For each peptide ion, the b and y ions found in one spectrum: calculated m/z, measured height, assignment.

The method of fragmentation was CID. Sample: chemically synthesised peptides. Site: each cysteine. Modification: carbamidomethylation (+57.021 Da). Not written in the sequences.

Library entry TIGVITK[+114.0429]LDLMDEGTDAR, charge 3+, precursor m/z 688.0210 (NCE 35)
[215.139] 6 [b(2)]
[246.156] 5 [y(2)]
[272.160] 3 [b(3)]
[361.183] 2 [y(3)]
[371.229] 7 [b(4)]
[447.685] 2 [y(8)++]
[462.231] 3 [y(4)]
[470.795] 2 [b(8)++]
[484.313] 5 [b(5)]
[504.227] 4 [y(9)++]
[519.252] 12 [y(5)]
[528.308] 3 [b(9)++]
[561.740] 3 [y(10)++]
[584.850] 3 [b(10)++]
[585.361] 5 [b(6)]
[618.282] 7 [y(11)++]
[648.295] 7 [y(6)]
[650.371] 5 [b(11)++]
[707.884] 1 [b(12)++]
[739.351] 8 [y(12)++]
[763.322] 15 [y(7)]
[772.405] 10 [b(13)++]
[789.875] 12 [y(13)++]
[800.916] 39 [b(14)++]
[827.499] 4 [b(7)]
[846.417] 40 [y(14)++]
[851.440] 4 [b(15)++]
[894.362] 7 [y(8)]
[895.951] 6 [y(15)++]
[908.953] 5 [b(16)++]
[924.462] 100 [y(16)++]
[940.583] 4 [b(8)]
[944.472] 3 [b(17)++]
[1007.446] 2 [y(9)]
[1055.609] 2 [b(9)]
[1122.473] 2 [y(10)]
[1168.694] 1 [b(10)]

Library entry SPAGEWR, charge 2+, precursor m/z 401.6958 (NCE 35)
[175.119] 3 [y(1)]
[185.092] 35 [b(2)]
[256.129] 27 [b(3)]
[309.653] 15 [y(5)++]
[313.151] 5 [b(4)]
[358.180] 100 [y(6)++]
[361.198] 29 [y(2)]
[442.193] 13 [b(5)]
[490.241] 11 [y(3)]
[547.262] 59 [y(4)]
[618.299] 80 [y(5)]
[628.273] 2 [b(6)]
[715.352] 2 [y(6)]

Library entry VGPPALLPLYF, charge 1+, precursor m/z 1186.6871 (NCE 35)
[351.203] 1 [b(4)]
[422.240] 1 [b(5)]
[535.324] 7 [b(6)]
[539.286] 13 [y(4)]
[648.408] 80 [b(7)]
[652.370] 10 [y(5)]
[745.461] 3 [b(8)]
[765.455] 2 [y(6)]
[836.492] 11 [y(7)]
[858.545] 17 [b(9)]
[933.544] 3 [y(8)]
[1021.608] 100 [b(10)]
[1030.597] 50 [y(9)]
[1087.619] 2 [y(10)]

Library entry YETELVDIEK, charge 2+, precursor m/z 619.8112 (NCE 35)
[276.155] 7 [y(2)]
[293.113] 30 [b(2)]
[358.713] 1 [y(6)++]
[389.239] 10 [y(3)]
[394.161] 8 [b(3)]
[423.234] 1 [y(7)++]
[473.758] 11 [y(8)++]
[504.266] 31 [y(4)]
[523.203] 8 [b(4)]
[538.280] 10 [y(9)++]
[603.335] 46 [y(5)]
[636.288] 7 [b(5)]
[716.419] 27 [y(6)]
[735.356] 17 [b(6)]
[845.461] 15 [y(7)]
[850.383] 6 [b(7)]
[946.509] 100 [y(8)]
[963.467] 8 [b(8)]
[1075.552] 6 [y(9)]
[1092.510] 11 [b(9)]

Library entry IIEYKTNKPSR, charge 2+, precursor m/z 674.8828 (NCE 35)
[227.175] 12 [b(2)]
[262.151] 1 [y(2)]
[356.218] 16 [b(3)]
[359.204] 31 [y(3)]
[415.746] 6 [y(7)++]
[487.299] 13 [y(4)]
[497.277] 72 [y(8)++]
[519.281] 10 [b(4)]
[544.311] 11 [b(9)++]
[561.799] 69 [y(9)++]
[601.342] 27 [y(5)]
[618.341] 45 [y(10)++]
[647.376] 8 [b(5)]
[702.389] 100 [y(6)]
[748.424] 9 [b(6)]
[830.484] 44 [y(7)]
[862.467] 7 [b(7)]
[990.562] 16 [b(8)]
[993.548] 41 [y(8)]
[1087.615] 1 [b(9)]
[1122.590] 40 [y(9)]
[1174.647] 3 [b(10)]

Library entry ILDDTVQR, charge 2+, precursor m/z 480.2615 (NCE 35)
[175.119] 3 [y(1)]
[227.175] 27 [b(2)]
[303.178] 5 [y(2)]
[342.202] 7 [b(3)]
[402.246] 5 [y(3)]
[423.719] 3 [y(7)++]
[457.229] 6 [b(4)]
[503.294] 6 [y(4)]
[558.277] 2 [b(5)]
[618.321] 10 [y(5)]
[657.345] 2 [b(6)]
[733.348] 100 [y(6)]
[785.404] 3 [b(7)]
[846.432] 8 [y(7)]

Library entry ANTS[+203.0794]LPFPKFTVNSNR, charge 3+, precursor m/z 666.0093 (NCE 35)
[287.135] 3 [b(3)]
[345.680] 1 [y(6)++]
[376.194] 1 [y(3)]
[483.262] 2 [y(8)++]
[490.237] 8 [y(4)]
[531.788] 7 [y(9)++]
[577.246] 3 [b(4)]
[580.303] 2 [b(9)++]
[589.305] 2 [y(5)]
[605.322] 3 [y(10)++]
[653.849] 100 [y(11)++]
[690.353] 2 [y(6)]
[710.391] 11 [y(12)++]
[753.896] 35 [b(12)++]
[905.970] 9 [y(14)++]
[1306.690] 2 [y(11)]

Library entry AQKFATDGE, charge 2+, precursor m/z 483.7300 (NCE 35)
[148.060] 4 [y(1)]
[200.103] 42 [b(2)]
[205.082] 12 [y(2)]
[320.109] 12 [y(3)]
[328.198] 17 [b(3)]
[381.693] 8 [b(7)++]
[384.182] 17 [y(7)++]
[421.157] 29 [y(4)]
[448.211] 25 [y(8)++]
[475.266] 75 [b(4)]
[492.194] 4 [y(5)]
[546.303] 33 [b(5)]
[639.262] 54 [y(6)]
[647.351] 17 [b(6)]
[762.378] 21 [b(7)]
[767.357] 100 [y(7)]
[819.400] 12 [b(8)]

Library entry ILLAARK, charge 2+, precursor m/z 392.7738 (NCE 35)
[227.175] 34 [b(2)]
[279.690] 21 [y(5)++]
[336.232] 20 [y(6)++]
[340.259] 6 [b(3)]
[374.251] 11 [y(3)]
[445.288] 33 [y(4)]
[558.372] 100 [y(5)]
[638.435] 4 [b(6)]
[671.456] 6 [y(6)]

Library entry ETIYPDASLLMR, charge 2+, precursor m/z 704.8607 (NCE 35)
[306.159] 2 [y(2)]
[344.182] 5 [b(3)]
[419.243] 2 [y(3)]
[451.742] 8 [y(8)++]
[507.245] 9 [b(4)]
[532.328] 2 [y(4)]
[533.273] 13 [y(9)++]
[589.816] 2 [y(10)++]
[619.360] 5 [y(5)]
[690.397] 3 [y(6)]
[805.424] 3 [y(7)]
[902.476] 100 [y(8)]
[1065.540] 18 [y(9)]
[1178.624] 3 [y(10)]